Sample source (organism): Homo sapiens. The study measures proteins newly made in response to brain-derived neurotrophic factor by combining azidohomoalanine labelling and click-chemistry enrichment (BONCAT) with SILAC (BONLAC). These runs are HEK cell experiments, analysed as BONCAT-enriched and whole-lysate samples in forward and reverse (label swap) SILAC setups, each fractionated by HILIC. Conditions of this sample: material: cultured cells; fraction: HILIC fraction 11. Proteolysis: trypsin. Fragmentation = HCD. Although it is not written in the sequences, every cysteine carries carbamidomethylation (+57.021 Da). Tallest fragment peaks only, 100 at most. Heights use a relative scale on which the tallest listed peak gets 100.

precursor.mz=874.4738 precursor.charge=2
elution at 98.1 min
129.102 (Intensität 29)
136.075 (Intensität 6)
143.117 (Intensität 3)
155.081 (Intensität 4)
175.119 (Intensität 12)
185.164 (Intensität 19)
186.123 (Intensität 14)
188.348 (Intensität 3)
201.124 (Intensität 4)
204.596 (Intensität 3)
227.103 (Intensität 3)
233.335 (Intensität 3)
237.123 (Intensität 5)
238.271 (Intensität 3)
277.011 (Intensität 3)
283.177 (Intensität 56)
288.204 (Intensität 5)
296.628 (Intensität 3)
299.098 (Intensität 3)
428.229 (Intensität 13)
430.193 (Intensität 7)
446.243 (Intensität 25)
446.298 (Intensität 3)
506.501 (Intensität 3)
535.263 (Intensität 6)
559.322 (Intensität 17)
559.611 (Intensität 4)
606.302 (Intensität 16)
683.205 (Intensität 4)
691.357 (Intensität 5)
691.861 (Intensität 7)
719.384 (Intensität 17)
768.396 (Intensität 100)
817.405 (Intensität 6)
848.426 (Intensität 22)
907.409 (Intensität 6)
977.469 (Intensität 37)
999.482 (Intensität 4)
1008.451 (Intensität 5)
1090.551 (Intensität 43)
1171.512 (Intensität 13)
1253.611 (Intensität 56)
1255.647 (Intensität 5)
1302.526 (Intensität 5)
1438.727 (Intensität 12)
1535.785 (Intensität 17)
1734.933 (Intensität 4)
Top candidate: VLPGKYLEEIATQMR
Estimated confidence: 0.99
Mods: none
Chemical formula: C78H130N20O23S
Theoretical neutral mass: 1746.9338 Da
Error: -0.5 ppm
Bonds covered: 11 of 14
Protein match: ATP-dependent 6-phosphofructokinase, platelet type (PFKP, Q01813)
Neutral mass: 1746.933 Da
Annotated peaks: 136.075 [Imm-Y]; 155.081 [internal PG]; 175.119 [y1]; 185.164 [a2]; 186.123 [internal GK]; 283.177 [internal PGK]; 535.263 [y4]; 559.322 [internal PGKYL]; 606.302 [y5]; 691.357 [y11^2]; 691.861 [y11^2 iso1]; 719.384 [y6]; 768.396 [y13^2]; 848.426 [y7]; 977.469 [y8]; 1090.551 [y9]; 1253.611 [y10]; 1438.727 [y12]; 1535.785 [y13]